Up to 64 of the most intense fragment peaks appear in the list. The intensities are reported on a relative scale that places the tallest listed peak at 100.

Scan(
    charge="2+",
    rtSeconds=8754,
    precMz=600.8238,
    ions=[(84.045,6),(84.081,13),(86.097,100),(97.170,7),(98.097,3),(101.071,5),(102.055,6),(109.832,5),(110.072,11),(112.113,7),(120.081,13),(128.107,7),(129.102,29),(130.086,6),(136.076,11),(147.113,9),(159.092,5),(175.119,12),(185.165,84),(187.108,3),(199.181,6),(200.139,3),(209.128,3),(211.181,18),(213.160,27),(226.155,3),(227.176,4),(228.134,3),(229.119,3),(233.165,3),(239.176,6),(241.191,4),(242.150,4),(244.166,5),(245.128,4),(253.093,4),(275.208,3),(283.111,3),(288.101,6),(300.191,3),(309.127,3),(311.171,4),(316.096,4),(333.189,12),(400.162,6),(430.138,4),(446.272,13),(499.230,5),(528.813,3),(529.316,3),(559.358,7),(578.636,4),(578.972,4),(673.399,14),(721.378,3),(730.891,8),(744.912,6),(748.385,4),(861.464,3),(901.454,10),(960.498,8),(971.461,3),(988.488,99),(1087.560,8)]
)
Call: LVSC[Nethylmaleimide]NLLSAR
Posterior probability: 0.99
Alternative assignments: none
Molecular formula: C51H89N15O16S
Error: -0.2 ppm
Intensity explained: 61%
Bond coverage: 8 of 9
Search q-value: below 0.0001
Observed mass: 1199.633 Da
Annotated peaks:
86.10 imm. L/I
175.12 y1
185.17 a2
187.11 internal-VS
199.18 internal-LL-CO
200.14 internal-NL-CO
213.16 b2
227.18 internal-LL
228.13 internal-NL
288.10 internal-SC[Nethylmaleimide]-CO
300.19 b3
316.10 internal-SC[Nethylmaleimide]
333.19 y3
430.14 internal-SC[Nethylmaleimide]N
446.27 y4
559.36 y5
673.40 y6
901.45 y7
971.46 y8-NH3
988.49 y8
1087.56 y9

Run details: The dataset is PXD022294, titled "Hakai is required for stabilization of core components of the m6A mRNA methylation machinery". This sample is of Drosophila melanogaster origin. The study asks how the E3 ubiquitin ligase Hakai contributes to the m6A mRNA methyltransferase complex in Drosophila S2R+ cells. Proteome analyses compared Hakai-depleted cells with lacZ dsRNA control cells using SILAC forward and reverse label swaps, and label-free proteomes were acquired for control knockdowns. Sample conditions: strain: S2R+; material: cells; genotype: control knockdown (lacZ dsRNA). Protease for the digest: trypsin. The mass spectrometer used was Q Exactive Plus, with HCD as the fragmentation method.